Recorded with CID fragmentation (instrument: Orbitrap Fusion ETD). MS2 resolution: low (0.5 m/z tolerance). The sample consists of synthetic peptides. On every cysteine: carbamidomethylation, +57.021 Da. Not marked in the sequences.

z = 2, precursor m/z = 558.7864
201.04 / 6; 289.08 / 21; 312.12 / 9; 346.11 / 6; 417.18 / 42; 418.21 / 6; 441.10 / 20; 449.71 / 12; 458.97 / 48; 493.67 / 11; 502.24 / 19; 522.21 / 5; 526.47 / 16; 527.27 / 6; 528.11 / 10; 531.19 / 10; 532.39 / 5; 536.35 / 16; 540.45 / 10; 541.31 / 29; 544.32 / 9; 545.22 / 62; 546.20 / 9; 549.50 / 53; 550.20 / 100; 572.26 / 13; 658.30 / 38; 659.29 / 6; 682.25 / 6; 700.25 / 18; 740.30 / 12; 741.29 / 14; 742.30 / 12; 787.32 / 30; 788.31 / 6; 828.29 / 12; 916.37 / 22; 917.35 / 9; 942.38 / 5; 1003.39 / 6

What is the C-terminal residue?
Arginine, written R.

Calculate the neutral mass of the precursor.
The calculation (m/z − 1.00728) × 2 returns 1115.558 Da.

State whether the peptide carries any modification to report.
No.

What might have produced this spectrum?
LSEELQQNR [firm]

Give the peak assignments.
p-H2O++ (550.20) | y4 (545.22) | y7++ or b4 (458.97) | y3 (417.18) | y5 (658.30) | y6 (787.32) | y7 (916.37) | y2 (289.08) | b4-H2O (441.10) | y8++ (502.24) | b6 (700.25) | b5 (572.26) | b7 (828.29) | y7-H2O++ (449.71) | y4-NH3 (528.11) | y7 M+1 (917.35) | b3-H2O (312.12) | y4 M+1 (546.20) | y6 M+1 (788.31) | y8 (1003.39) | b2 (201.04) | y5 M+1 (659.29) | y3 M+1 (418.21) | b6-H2O (682.25) | b8 (942.38)